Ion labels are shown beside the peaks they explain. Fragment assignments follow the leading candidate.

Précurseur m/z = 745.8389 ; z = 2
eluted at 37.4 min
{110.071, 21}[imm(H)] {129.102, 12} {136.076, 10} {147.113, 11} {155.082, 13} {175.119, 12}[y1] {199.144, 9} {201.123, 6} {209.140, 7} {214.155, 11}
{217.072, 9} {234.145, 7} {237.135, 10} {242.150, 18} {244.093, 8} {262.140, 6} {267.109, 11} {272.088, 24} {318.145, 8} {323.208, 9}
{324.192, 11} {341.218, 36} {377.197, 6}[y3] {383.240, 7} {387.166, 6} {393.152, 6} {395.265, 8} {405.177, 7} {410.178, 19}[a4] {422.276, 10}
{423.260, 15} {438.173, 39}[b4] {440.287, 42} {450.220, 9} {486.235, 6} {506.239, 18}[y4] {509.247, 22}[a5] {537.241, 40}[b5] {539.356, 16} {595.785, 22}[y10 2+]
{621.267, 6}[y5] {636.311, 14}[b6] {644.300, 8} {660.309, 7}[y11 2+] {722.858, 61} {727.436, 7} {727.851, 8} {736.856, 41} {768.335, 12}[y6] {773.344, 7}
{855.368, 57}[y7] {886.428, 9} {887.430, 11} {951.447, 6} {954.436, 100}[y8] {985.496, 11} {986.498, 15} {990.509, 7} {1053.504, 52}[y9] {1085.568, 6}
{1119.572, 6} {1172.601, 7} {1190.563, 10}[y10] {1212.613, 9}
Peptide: GNEHVVSFDEAMR - high, 99%
PTMs: none
Theoretical neutral mass: 1489.6620 Da
Precursor mass error: +0.9 ppm
Explained intensity: 44%
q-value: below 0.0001
Source protein: Molybdopterin molybdenumtransferase (moeA2, A0AA86ALK5)
Residues: 2-14
Taxon: Sulfurospirillum multivorans
Neutral mass: 1489.663 Da

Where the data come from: Species in the dataset: Sulfurospirillum multivorans and Sulfurospirillum cavolei NBRC 109482. Enzyme: trypsin. Instrument and fragmentation method: Orbitrap Fusion, HCD.